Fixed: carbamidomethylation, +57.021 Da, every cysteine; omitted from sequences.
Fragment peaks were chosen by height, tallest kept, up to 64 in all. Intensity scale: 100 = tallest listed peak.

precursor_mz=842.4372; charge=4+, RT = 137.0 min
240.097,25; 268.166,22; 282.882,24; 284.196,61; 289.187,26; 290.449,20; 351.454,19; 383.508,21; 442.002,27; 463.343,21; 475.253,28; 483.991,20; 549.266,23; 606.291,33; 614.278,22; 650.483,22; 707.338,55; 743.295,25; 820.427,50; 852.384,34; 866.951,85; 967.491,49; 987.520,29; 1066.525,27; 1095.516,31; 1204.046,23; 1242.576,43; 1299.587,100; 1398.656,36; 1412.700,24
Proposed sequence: LGHSVDDGALTVVEQIPGLVEYSDQTQALRR
Assignment confidence: 0.60
Next best: anything else - 0.40
Measured neutral mass: 3365.720 Da
Assigned peaks: 852.384 b9+, 866.951 y15++, 987.520 y8+, 1066.525 b11+

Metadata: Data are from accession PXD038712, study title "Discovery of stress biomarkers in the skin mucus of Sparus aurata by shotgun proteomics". Taxon: Sparus aurata. Experimental condition: material: skin mucus; treatment: hypoxia. Digest: trypsin. MS/MS acquired on Q Exactive.